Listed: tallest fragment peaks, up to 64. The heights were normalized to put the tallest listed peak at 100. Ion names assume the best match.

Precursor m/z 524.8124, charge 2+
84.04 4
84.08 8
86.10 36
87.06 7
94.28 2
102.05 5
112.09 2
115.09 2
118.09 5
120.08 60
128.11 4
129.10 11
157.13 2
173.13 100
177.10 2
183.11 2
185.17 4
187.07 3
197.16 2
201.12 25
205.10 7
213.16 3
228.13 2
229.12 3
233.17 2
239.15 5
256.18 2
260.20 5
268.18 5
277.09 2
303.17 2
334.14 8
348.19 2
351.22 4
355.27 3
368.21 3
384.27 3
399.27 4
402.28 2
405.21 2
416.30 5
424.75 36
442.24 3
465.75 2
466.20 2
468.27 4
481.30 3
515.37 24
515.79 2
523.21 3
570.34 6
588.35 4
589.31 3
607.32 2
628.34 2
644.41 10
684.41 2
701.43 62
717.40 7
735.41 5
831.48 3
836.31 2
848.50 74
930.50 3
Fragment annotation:
- 260.20: y2 +KL
- 416.30: y3 +R
- 515.37: y4 +V
- 644.41: y5 +E
- 701.43: y6 +G
- 351.22: y6²⁺
- 848.50: y7 +F
- 424.75: y7²⁺
- 481.30: y8²⁺ +L
- 201.12: b2 +SL
- 348.19: b3 +F
- 405.21: b4 +G
- 399.27: y3-NH3
- 684.41: y6-NH3
- 831.48: y7-NH3
- 183.11: b2-H2O
- 173.13: a2
- 177.10: int. FG-CO
- 187.07: int. GE
- 205.10: int. FG
- 229.12: int. EV
- 256.18: int. VR
- 334.14: int. FGE
- 384.27: int. VRK
- 442.24: int. GEVR
- 84.04: Imm-E-H2O
- 84.08: Imm-K-NH3
- 86.10: Imm-L/I
- 102.05: Imm-E
- 112.09: Imm-R-NH3
- 120.08: Imm-F
Sequences that fit:
1. SLFGEVRKL	99%
PTMs: none
Monoisotopic mass: 1047.6077 Da
Precursor mass error: +2.4 ppm
Cleavages seen: 7 of 8
Protein match: Trophinin (TRO, Q12816)
Location: 571-579
Taxon: Homo sapiens

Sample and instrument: Sample: Homo sapiens. The sample: run type: fraction series; strain: SK-N-MC expressing HLA-A*02:01; material: cells; health: Ewing sarcoma; treatment: interferon gamma; dose: 100 IU/mL; time: 24 h; extract: HLA class I peptides (bb7.2 immunoprecipitation); fraction: 5. Data were acquired on peptides that had not been treated with a protease. Fragment spectra were generated by HCD and measured on Orbitrap Fusion.